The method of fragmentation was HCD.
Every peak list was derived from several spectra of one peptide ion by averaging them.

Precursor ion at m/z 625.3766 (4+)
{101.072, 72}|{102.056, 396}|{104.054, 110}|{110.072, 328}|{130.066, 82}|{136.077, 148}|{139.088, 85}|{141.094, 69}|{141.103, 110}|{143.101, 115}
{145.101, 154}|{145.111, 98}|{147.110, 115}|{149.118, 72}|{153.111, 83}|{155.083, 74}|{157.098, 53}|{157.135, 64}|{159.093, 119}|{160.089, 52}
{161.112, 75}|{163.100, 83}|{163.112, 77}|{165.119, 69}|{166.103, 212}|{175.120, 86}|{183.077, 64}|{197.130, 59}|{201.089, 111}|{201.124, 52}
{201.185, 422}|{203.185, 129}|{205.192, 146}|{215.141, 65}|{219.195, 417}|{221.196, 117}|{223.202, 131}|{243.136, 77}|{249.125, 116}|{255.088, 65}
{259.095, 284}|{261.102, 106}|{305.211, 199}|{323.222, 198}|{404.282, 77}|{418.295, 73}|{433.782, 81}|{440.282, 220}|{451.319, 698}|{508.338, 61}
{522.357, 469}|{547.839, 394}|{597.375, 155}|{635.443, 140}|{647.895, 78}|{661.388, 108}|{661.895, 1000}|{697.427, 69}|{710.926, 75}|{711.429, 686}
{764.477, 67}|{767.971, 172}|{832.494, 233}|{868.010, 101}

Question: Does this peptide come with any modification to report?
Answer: Yes, as follows: an iTRAQ 8-plex tag on the N-terminus, an iTRAQ 8-plex tag on K1 and an iTRAQ 8-plex tag on K14.

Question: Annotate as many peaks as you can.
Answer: immonium E (102.06), intact tag (305.21), b2^2 (433.78), y1 (451.32), y2 (522.36), b4^2 (547.84), b5^2 (597.38), y3 (635.44), b6^2 (661.90), b7^2 (711.43), y4 (764.48), b8^2 (767.97), b9^2 (832.49), b10^2 (868.01)

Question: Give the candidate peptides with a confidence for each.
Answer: [+304.2054]-K[+304.2054]ELDVEVIEAELAK[+304.2054]
Confidence in the match: 99%

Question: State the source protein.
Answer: Iron-sulfur cluster repair protein YtfE (ytfE, P69506), residues 44 to 57.

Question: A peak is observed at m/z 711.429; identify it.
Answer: m/z 711.429 is assigned as b7^2, that is, the first 7 residues (KELDVEV), charge 2+.